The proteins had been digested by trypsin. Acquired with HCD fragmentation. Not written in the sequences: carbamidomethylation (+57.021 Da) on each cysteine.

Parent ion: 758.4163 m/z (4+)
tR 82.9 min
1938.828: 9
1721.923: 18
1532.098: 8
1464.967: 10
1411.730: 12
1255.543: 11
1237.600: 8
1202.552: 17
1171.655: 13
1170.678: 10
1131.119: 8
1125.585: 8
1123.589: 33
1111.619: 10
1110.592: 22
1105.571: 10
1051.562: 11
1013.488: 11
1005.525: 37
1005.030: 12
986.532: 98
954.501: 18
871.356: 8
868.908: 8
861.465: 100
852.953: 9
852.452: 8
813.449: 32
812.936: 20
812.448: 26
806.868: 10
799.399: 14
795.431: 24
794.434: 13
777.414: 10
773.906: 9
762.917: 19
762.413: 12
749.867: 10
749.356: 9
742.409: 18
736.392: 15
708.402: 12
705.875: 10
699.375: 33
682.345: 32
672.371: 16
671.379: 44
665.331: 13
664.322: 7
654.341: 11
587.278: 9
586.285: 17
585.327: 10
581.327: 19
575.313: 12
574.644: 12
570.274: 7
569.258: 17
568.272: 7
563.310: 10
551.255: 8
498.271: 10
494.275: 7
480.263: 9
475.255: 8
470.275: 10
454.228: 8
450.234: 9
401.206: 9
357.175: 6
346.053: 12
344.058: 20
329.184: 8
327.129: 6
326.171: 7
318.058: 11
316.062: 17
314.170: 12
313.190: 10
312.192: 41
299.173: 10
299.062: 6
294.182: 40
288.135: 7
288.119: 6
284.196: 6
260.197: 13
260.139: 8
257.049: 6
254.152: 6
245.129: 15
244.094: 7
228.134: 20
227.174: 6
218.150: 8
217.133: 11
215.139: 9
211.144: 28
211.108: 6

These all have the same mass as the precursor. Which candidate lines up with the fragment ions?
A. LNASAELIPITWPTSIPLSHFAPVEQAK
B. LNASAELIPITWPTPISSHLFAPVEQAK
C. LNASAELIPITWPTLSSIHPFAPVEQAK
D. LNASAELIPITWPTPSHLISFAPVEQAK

Option C. For the b and y ions, the match counts are 16 for A, 16 for B, 19 for C and 16 for D.

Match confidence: high, 99%
Identified fragments:
| m/z | ion |
|---|---|
| 218.15 | y2 |
| 475.26 | y4 |
| 671.38 | y6 |
| 742.41 | y7 |
| 986.53 | y9 |
| 1123.59 | y10 |
| 705.88 | y13^2 |
| 762.41 | y14^2 |
| 812.94 | y15^2 |
| 1721.92 | y16 |
| 861.47 | y16^2 |
| 574.64 | y16^3 |
| 954.50 | y17^2 |
| 1005.03 | y18^2 |
| 228.13 | b2 |
| 299.17 | b3 |
| 586.29 | b6 |
| 699.38 | b7 |
| 812.45 | b8 |
| 329.18 | y3-17 |
| 654.34 | y6-17 |
| 1105.57 | y10-18 |
| 852.45 | y16-18^2 |
| 852.95 | y16-17^2 |
| 211.11 | b2-17 |
| 568.27 | b6-18 |
| 569.26 | b6-17 |
| 682.35 | b7-17 |
| 794.43 | b8-18 |
| 795.43 | b8-17 |
| 211.14 | int(IP) |
| 215.14 | int(IT) |
| 217.13 | int(PF-28) |
| 227.17 | int(LI) |
| 245.13 | int(PF) |
| 260.14 | int(TW-28) |
| 288.12 | int(SAE) |
| 288.14 | int(TW) |
| 294.18 | int(PIT-18) |
| 312.19 | int(PIT) |
| 314.17 | int(AEL) |
| 326.17 | int(PVE) |
| 357.18 | int(VEQ) |
| 401.21 | int(SAEL) |
| 454.23 | int(PVEQ) |
| 498.27 | int(PITW) |
| 762.92 | y14^2 13C |